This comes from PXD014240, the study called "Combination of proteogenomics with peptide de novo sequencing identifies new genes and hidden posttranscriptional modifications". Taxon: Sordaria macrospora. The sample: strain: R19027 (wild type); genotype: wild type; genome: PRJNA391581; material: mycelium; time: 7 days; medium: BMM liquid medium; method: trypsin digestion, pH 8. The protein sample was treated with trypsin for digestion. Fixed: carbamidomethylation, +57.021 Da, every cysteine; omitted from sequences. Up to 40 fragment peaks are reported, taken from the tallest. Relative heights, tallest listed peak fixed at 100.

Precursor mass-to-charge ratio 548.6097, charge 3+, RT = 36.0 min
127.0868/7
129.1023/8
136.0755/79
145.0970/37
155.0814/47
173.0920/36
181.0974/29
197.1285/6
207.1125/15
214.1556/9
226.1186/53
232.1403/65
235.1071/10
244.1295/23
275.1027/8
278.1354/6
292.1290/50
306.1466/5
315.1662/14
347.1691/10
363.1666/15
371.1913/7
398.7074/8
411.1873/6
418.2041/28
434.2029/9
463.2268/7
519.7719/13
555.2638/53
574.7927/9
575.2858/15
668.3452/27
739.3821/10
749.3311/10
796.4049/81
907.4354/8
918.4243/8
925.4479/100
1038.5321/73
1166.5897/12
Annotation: 232.1403 = y2; 347.1691 = y3; 418.2041 = y4; 555.2638 = y5; 278.1354 = y5^2+; 668.3452 = y6; 739.3821 = y7; 796.4049 = y8; 398.7074 = y8^2+; 925.4479 = y9; 463.2268 = y9^2+; 1038.5321 = y10; 519.7719 = y10^2+; 1166.5897 = y11; 173.0920 = b2; 244.1295 = b3; 315.1662 = b4; 907.4354 = y9-18; 574.7927 = y11-18^2+; 575.2858 = y11-17^2+; 155.0814 = b2-18; 226.1186 = b3-18; 145.0970 = a2; 207.1125 = internal-AY-28; 235.1071 = internal-AY; 292.1290 = internal-YQ; 306.1466 = internal-AAY; 363.1666 = internal-AYQ; 371.1913 = internal-QIE; 434.2029 = internal-AAYQ; 136.0755 = Y immonium
ID: ATAAYQIEGAIHADGR
ID confidence: very strong
Modifications: none
Calculated monoisotopic mass: 1642.8063 Da
Intensity explained: 91%
Bonds covered: 13 of 15
Protein match: beta-glucosidase (SMACR_02293, A0A8S8ZHS7)
Protein positions: 12-27
Taxon: Sordaria macrospora
Cleavage: one end was not made by the enzyme